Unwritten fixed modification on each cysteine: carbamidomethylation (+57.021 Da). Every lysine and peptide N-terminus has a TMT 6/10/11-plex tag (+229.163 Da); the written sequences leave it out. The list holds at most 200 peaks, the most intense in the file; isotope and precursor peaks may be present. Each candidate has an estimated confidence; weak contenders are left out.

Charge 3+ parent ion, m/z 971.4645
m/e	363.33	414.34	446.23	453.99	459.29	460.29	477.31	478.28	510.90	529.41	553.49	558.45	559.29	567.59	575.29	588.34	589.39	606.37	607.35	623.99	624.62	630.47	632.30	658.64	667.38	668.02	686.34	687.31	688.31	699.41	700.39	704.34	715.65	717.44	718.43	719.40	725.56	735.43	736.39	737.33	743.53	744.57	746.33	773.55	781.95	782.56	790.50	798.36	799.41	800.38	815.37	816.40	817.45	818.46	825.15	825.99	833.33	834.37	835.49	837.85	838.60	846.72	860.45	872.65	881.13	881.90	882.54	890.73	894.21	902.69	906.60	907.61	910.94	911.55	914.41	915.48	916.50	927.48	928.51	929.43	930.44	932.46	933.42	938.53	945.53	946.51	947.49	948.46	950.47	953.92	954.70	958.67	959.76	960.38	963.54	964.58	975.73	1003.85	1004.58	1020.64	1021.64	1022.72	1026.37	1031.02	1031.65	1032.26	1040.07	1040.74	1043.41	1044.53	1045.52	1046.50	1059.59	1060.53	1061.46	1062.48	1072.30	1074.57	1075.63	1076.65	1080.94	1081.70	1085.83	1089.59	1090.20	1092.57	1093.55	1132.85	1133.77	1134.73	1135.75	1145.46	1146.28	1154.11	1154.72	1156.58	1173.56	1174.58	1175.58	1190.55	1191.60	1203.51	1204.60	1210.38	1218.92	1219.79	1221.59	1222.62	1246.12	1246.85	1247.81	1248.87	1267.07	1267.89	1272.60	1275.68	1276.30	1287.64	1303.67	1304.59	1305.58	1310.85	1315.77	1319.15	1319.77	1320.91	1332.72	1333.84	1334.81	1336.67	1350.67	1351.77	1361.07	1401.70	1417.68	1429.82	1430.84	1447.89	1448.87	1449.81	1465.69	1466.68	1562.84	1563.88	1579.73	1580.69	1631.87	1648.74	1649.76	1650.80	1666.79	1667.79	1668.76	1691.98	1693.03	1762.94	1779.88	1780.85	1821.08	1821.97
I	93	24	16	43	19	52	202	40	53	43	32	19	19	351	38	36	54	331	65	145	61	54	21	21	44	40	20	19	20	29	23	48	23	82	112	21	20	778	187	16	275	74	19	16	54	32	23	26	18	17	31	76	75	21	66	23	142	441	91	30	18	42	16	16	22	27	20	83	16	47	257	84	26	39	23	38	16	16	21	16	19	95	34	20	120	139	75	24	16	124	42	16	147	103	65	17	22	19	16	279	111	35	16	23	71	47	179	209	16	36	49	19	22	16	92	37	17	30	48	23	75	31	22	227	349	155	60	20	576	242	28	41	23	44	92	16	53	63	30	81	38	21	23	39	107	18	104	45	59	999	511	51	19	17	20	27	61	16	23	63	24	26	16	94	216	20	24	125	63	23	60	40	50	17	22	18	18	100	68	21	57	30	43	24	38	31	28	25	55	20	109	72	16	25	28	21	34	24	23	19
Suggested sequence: ALDTLYNIISNDEEEEVEENSTR
Assignment confidence: 99%
Other possibilities: nothing close
Molecular formula: C119[13C]4H195N30[15N]O50; Bonds covered: 20 of 22; Protein: General vesicular transport factor p115 (Uso1, P41542); Location: 82-104; Organism: Rattus norvegicus; Cleavage: one end was not made by the enzyme
Fragment assignments: y3 (363.33) | y4 (477.31) | y5 (606.37) | y6 (735.43) | y8 (963.54) | y9 (1092.57) | y10 (1221.59) | y11 (1350.67) | y12 (1465.69) | y13 (1579.73) | y14 (1666.79) | y15 (1779.88) | y15 2+ (890.73) | b2 (414.34) | b3 (529.41) | b4 (630.47) | b5 (743.53) | b6 (906.60) | b7 (1020.64) | b8 (1133.77) | b8 2+ (567.59) | b9 (1246.85) | b9 2+ (623.99) | b10 (1333.84) | b11 (1447.89) | b12 (1562.84) | b13 (1691.98) | b14 (1821.08) | b16 2+ (1040.07) | b17 2+ (1089.59) | b19 2+ (1218.92) | b21 2+ (1319.15) | y4-NH3 (460.29) | y5-H2O (588.34) | y6-H2O (717.44) | y6-NH3 (718.43) | y8-H2O (945.53) | y8-NH3 (946.51) | y9-H2O (1074.57) | y10-NH3 (1204.60) | b5-H2O (725.56) | y4 iso1 (478.28) | y5 iso1 (607.35) | y6-NH3 iso1 (719.40) | y6 iso1 (736.39) | b5 iso1 (744.57) | b6 iso1 (907.61) | y8-NH3 iso1 (947.49) | y8 iso1 (964.58) | b7 iso1 (1021.64) | y9 iso1 (1093.55) | b8 iso1 (1134.73) | y10 iso1 (1222.62) | b9 iso1 (1247.81) | b10 iso1 (1334.81) | y11 iso1 (1351.77) | b11 iso1 (1448.87) | y12 iso1 (1466.68) | b12 iso1 (1563.88) | y13 iso1 (1580.69) | y14 iso1 (1667.79) | b13 iso1 (1693.03) | y15 iso1 (1780.85) | b14 iso1 (1821.97)

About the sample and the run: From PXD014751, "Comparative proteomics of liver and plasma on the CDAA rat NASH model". This one is from Rattus norvegicus. Liver homogenised, or plasma depleted of six abundant proteins; SDS denaturation, TCEP/iodoacetamide, acetone precipitation, trypsin/LysC digest, TMT labelling, high-pH reversed-phase fractionation into 8 fractions; nanoLC C18 75 cm, Orbitrap Fusion Lumos SPS-MS3. The sample: strain: Han Wistar (RjHan:WI); time: 12 weeks on diet; diet: CDAA and CSAA animals mixed in one TMT plex. Enzyme: trypsin. Instrument: Orbitrap Fusion Lumos (fragmentation by CID). Fragment m/z values are accurate only to about 0.5.